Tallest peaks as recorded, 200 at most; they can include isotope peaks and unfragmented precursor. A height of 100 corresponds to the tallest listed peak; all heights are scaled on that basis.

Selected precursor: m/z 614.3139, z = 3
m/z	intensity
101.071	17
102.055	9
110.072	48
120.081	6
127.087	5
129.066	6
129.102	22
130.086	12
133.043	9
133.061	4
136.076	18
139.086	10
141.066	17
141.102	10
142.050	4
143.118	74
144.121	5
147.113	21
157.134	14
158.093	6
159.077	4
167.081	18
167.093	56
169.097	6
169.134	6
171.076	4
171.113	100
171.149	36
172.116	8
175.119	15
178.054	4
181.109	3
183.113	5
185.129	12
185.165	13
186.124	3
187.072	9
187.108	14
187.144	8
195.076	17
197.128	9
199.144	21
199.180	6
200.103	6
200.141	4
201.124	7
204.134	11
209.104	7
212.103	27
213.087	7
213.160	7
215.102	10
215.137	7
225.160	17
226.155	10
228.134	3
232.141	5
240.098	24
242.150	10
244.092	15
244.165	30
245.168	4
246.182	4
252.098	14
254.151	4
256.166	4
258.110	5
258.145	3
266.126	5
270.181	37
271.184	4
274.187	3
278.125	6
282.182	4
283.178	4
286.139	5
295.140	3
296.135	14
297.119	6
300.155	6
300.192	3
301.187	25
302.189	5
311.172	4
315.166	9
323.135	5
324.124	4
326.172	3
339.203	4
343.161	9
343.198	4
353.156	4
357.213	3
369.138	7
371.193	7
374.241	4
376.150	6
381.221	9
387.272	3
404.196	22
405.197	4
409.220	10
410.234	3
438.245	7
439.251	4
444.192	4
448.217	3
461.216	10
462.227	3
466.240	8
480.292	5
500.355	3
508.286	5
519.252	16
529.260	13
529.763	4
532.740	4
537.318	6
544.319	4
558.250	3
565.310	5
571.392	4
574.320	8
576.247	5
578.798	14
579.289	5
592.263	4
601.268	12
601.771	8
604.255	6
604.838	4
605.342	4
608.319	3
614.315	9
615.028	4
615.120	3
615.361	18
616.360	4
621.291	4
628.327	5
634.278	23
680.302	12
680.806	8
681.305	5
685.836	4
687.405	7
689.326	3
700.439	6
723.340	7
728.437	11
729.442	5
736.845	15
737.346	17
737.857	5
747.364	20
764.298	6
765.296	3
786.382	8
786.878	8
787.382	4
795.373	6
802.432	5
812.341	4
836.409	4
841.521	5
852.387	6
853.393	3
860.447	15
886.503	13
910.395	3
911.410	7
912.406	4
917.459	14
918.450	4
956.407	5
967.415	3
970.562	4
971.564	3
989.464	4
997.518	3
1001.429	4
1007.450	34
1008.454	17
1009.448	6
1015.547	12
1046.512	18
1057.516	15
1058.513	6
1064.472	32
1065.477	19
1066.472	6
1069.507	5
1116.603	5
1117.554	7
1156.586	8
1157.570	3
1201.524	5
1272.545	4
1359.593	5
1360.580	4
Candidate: VAVVISAHPDYID(cam)C(cam)PK
Match probability: 45%
Other candidates: VAVVISAH(cam)PDYIDC(cam)PK [20%]; something unlisted [35%]
Neutral mass: 1839.920 Da
Peak labels for the leading candidate: imm H = 110.072, y1-H2O+ = 129.102, y1-NH3+ = 130.086, imm C(cam) = 133.043, imm Y = 136.076, a2+ = 143.118, a2+ isotope = 144.121, y1+ = 147.113, b2+ = 171.113, b2+ isotope = 172.116, y2-H2O+ = 226.155, y2+ = 244.165, y2+ isotope = 245.168, b3+ = 270.181, b3+ isotope = 271.184, int(SAH-H2O) = 278.125, int(VIS-H2O) = 282.182, int(SAH) = 296.135, int(VIS) = 300.192, int(PDY) = 376.150, y3+ = 404.196, y3+ isotope = 405.197, int(ISAH) = 409.220, y8++ = 532.740, y4+ = 576.247, y9-H2O++ = 592.263, y9++ = 601.268, y9++ isotope = 601.771, precursor+++ = 614.315, y11++ = 680.302, y11++ isotope = 680.806, y11++ 2nd isotope = 681.305, y5+ = 689.326, y12++ = 736.845, y12++ isotope = 737.346, y13++ = 786.382, y13++ isotope = 786.878, y13++ 2nd isotope = 787.382, y6+ = 852.387, y6+ isotope = 853.393, y7+ = 967.415, y8+ = 1064.472, y8+ isotope = 1065.477, y8+ 2nd isotope = 1066.472, y9+ = 1201.524, y11+ = 1359.593

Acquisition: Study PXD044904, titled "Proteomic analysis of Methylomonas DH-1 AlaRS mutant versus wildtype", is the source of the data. The sample was taken from Methylomonas sp. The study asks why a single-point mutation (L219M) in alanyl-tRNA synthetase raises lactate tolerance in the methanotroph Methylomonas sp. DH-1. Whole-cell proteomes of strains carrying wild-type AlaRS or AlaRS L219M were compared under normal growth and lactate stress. The proteins were cleaved with trypsin. Recorded with HCD fragmentation (instrument: Q Exactive Plus).